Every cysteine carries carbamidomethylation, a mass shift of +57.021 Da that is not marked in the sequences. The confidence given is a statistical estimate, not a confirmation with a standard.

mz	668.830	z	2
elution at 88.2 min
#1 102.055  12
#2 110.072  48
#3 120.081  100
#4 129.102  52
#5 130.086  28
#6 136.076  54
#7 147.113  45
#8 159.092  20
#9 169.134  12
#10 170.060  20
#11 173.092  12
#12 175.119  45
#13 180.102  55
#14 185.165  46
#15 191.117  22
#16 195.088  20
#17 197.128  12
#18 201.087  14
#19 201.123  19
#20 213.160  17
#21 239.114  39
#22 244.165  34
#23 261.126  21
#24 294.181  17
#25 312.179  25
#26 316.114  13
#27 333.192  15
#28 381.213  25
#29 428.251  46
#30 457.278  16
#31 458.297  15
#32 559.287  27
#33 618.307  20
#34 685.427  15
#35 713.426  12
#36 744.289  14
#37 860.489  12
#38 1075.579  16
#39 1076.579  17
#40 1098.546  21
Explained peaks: {"immonium F": 120.081, "y1-H2O": 129.102, "immonium H": 110.072, "y1": 147.113, "b2": 239.114, "y1-NH3": 130.086, "y3": 381.213, "y9": 1098.546, "y10²⁺": 618.307, "y2": 294.181, "b6": 744.289}
Sequence: THS[Formyl]DQFLVSFK - 85%
Chemical formula: C61H89N15O19; Theoretical neutral mass: 1335.6459 Da; Cleavages seen: 6 of 10; Protein: ATP synthase F(1) complex subunit gamma, mitochondrial (Atp5f1c, Q91VR2); Measured neutral mass: 1335.645 Da; Residues the ladder does not order: S3-F6, L7-V8

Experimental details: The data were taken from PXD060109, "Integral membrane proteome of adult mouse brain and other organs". The sample originates from Mus musculus. Conditions of this sample: genotype: wild type; material: forebrain; extract: integral membrane fraction (carbonate-extracted); time: adult. The digestion used trypsin.